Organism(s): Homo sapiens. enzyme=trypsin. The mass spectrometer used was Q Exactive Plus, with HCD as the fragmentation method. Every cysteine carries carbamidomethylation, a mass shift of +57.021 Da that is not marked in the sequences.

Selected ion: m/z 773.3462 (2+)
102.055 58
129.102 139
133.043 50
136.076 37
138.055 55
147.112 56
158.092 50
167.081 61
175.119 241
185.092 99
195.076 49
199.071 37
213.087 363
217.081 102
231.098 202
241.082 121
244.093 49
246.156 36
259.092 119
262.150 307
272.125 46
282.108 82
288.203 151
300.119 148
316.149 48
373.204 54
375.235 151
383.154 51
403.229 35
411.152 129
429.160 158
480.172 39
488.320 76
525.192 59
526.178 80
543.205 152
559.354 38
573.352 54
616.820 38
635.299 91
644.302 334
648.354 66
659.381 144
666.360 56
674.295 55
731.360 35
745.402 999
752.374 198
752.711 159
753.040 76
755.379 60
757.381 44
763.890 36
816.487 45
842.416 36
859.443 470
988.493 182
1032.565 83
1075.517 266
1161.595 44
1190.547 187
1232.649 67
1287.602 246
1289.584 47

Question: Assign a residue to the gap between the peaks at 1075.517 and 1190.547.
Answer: The gap amounts to 115.030; the matching residue is aspartate (D) at residue mass 115.027.

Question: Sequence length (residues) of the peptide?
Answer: Residues: 13.

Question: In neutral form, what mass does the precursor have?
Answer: That works out to 1544.678 Da: (m/z − 1.00728) × 2.

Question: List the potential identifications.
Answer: EEPDSENPCLISR
Assignment confidence: 99%
Other contenders: none

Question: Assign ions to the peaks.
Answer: 175.119: y1, 262.150: y2, 375.235: y3, 488.320: y4, 648.354: y5, 745.402: y6, 373.204: y6++, 859.443: y7, 988.493: y8, 1075.517: y9, 1190.547: y10, 1287.602: y11, 644.302: y11++, 259.092: b2, 158.092: y1-NH3, 842.416: y7-NH3, 635.299: y11-H2O++, 241.082: b2-H2O, 102.055: a1, 231.098: a2, 185.092: int PD-CO, 199.071: int SE-H2O, 213.087: int PD, 217.081: int SE, 244.093: int EN, 282.108: int PDS-H2O, 300.119: int PDS, 429.160: int EPDS, 543.205: int PDSEN, 133.043: immonium C(cam)